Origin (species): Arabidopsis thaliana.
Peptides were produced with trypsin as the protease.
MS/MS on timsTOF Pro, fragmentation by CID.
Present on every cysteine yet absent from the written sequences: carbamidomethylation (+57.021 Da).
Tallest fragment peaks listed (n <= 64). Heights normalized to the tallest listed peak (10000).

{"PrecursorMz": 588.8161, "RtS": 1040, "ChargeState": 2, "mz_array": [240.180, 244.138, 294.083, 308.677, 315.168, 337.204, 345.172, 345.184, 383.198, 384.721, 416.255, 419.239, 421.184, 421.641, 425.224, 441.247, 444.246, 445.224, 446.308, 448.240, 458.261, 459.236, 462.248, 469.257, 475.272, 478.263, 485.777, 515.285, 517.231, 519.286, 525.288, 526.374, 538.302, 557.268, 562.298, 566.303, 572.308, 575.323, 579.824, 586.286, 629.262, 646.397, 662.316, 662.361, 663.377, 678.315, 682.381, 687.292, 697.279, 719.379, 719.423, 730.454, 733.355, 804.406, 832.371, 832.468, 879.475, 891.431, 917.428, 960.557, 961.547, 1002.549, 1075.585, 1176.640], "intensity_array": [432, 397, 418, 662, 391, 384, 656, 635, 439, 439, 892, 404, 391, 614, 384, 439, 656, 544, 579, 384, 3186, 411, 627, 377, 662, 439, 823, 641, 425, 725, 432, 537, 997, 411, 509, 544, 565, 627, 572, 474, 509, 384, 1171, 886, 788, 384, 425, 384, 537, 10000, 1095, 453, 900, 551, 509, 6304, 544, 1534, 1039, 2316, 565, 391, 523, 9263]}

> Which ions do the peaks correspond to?
575.323,y(5)
662.361,y(6)
719.379,y(7)
832.468,y(8)
960.557,y(9)
1075.585,y(10)
538.302,y(10)^2+
345.172,b(3)
458.261,b(4)
515.285,b(5)
441.247,b(4)-NH3
579.824,precursor-H2O^2+
1176.640,precursor

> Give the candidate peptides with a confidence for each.
1) TDKIGSLSEAR - near certain, 99%

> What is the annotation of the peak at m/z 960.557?
The ion y(9) accounts for m/z 960.557: the last 9 residues (KIGSLSEAR), charge 1+.

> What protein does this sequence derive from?
Peroxisomal fatty acid beta-oxidation multifunctional protein AIM1 (AIM1, Q9ZPI6), residues 215 to 225; number of other genes with the same peptide: 2.

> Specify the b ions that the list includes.
b3, b4 and b5.

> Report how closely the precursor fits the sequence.
The calculated m/z comes out at 588.8146, for an error of +2.6 ppm.